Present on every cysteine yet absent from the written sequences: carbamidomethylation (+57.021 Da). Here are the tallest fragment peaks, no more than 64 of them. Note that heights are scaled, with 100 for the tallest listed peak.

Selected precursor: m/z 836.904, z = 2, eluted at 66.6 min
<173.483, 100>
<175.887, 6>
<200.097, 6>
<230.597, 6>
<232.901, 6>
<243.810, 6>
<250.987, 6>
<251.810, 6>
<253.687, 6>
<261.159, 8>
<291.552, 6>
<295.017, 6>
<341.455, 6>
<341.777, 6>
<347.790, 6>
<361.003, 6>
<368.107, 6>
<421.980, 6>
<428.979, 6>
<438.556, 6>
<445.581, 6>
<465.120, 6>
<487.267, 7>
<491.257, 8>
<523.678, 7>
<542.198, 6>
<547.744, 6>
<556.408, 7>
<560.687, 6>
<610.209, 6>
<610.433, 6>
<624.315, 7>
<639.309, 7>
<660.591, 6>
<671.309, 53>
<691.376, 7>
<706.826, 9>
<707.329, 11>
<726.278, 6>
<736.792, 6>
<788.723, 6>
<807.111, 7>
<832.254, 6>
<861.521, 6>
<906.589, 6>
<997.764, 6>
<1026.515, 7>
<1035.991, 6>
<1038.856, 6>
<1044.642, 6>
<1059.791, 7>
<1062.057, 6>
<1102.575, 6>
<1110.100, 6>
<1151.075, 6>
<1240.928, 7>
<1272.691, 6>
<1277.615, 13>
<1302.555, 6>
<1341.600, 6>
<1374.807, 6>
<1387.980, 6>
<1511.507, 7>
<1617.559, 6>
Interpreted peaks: 671.309 is y(11)(2+), 1277.615 is y(11)-CH4SO, 707.329 is y(12)(2+) 13C, 706.826 is y(12)(2+), 491.257 is y(4), 261.159 is b(2), 639.309 is y(11)-CH4SO(2+), 691.376 is y(6), 1341.600 is y(11)
ID: LFAPQDM[+15.9949]YTVSQTR
Est. probability: 0.90
Theoretical neutral mass: 1671.7927 Da; Matched intensity: 22%; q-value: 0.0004; Protein: Protein OSCP1 (CHLRE_17g732100v5, A0A2K3CR17); Location: 50-63; Residues the ladder does not order: L1-F2, P4-Y8, T9-V10, S11-R14

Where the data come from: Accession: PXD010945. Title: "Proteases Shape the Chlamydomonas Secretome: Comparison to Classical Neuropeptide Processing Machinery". Sampled organism(s): Chlamydomonas reinhardtii. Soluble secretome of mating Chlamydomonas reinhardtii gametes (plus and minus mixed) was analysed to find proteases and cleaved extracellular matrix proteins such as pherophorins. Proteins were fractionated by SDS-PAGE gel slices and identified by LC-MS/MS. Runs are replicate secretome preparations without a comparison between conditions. Digestion was done with trypsin. Acquisition details: instrument Orbitrap Fusion, fragmentation HCD.